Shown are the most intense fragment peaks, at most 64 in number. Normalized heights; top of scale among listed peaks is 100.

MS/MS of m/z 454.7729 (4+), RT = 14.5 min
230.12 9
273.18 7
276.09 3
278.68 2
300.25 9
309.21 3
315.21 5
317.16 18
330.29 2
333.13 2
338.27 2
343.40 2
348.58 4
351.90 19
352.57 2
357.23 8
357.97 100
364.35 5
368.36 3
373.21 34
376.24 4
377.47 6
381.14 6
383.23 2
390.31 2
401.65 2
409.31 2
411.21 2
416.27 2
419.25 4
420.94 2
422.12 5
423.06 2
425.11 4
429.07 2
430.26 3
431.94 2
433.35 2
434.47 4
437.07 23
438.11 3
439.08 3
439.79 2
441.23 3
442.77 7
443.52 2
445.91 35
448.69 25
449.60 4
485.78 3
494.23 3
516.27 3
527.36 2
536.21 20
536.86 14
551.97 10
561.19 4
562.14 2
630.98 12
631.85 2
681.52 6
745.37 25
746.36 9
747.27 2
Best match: K(tmt)PTSAK(tmt)PSSTTPR
Reliability: toss-up
Close rivals: (tmt)-KPTSAK(tmt)PSSTTPR [long shot]
Localization is not certain.
Measured neutral mass: 1815.062 Da
Identified fragments (top candidate):
230.12 9 unassigned
273.18 7 unassigned
276.09 3 unassigned
278.68 2 unassigned
300.25 9 unassigned
309.21 3 unassigned
315.21 5 unassigned
317.16 18 unassigned
330.29 2 unassigned
333.13 2 unassigned
338.27 2 unassigned
343.40 2 unassigned
348.58 4 unassigned
351.90 19 unassigned
352.57 2 unassigned
357.23 8 unassigned
357.97 100 b5^2 or b6^3
364.35 5 unassigned
368.36 3 unassigned
373.21 34 y3
376.24 4 unassigned
377.47 6 unassigned
381.14 6 unassigned
383.23 2 unassigned
390.31 2 unassigned
401.65 2 unassigned
409.31 2 unassigned
411.21 2 unassigned
416.27 2 unassigned
419.25 4 unassigned
420.94 2 unassigned
422.12 5 unassigned
423.06 2 unassigned
425.11 4 unassigned
429.07 2 unassigned
430.26 3 unassigned
431.94 2 unassigned
433.35 2 unassigned
434.47 4 unassigned
437.07 23 unassigned
438.11 3 unassigned
439.08 3 unassigned
439.79 2 unassigned
441.23 3 unassigned
442.77 7 unassigned
443.52 2 unassigned
445.91 35 unassigned
448.69 25 b9^3 or y11-H2O^3
449.60 4 unassigned
485.78 3 unassigned
494.23 3 unassigned
516.27 3 unassigned
527.36 2 unassigned
536.21 20 b6^2
536.86 14 unassigned
551.97 10 y8^2
561.19 4 y5
562.14 2 unassigned
630.98 12 y10^2
631.85 2 unassigned
681.52 6 y11^2
745.37 25 y7
746.36 9 y7 13C
747.27 2 unassigned

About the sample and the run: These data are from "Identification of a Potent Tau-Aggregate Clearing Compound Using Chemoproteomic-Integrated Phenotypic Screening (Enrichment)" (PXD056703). The sample was sourced from Homo sapiens. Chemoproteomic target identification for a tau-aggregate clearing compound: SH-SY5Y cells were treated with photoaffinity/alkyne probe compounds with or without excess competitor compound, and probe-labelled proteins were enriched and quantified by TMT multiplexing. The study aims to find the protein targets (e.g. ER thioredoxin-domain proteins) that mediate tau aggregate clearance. Proteins were digested with trypsin. Fragmentation: CID; instrument: Orbitrap Fusion Lumos. MS2 resolution: low (0.5 m/z tolerance).